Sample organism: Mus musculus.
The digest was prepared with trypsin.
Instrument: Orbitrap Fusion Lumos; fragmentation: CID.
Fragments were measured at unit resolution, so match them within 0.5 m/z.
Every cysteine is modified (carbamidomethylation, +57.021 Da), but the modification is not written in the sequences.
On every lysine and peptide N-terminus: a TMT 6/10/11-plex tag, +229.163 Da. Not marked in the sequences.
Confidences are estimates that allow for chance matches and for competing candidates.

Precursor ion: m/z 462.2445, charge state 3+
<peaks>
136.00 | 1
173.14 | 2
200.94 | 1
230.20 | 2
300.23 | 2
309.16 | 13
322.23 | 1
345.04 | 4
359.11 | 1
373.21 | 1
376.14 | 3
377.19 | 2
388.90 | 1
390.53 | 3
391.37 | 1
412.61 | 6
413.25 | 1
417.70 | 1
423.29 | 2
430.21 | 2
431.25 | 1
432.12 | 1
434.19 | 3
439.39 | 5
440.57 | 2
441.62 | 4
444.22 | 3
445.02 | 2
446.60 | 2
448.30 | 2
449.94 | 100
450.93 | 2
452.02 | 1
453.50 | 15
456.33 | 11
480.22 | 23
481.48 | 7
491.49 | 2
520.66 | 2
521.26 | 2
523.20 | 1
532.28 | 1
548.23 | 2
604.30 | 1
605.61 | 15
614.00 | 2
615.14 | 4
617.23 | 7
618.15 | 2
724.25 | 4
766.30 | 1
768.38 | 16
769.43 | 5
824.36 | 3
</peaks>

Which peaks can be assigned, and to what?
y3 +TFR 423.29, y4 +G 480.22, y5 +H 617.23, y5 2+ 309.16, y8 2+ +LFY 520.66, b1 +D 345.04, b4 +LFY 768.38, b5 2+ +H 453.50, b5-H2O 2+ 444.22, a2 430.21, b8 2+ or b3 605.61, p-H2O 3+ 456.33, y5 M+1 618.15, b4 M+1 769.43

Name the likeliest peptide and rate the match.
DLFYHGTFR
Certainty: very strong

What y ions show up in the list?
y3, y4, y5 and y8.

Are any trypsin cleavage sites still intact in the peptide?
Missed cleavages: none.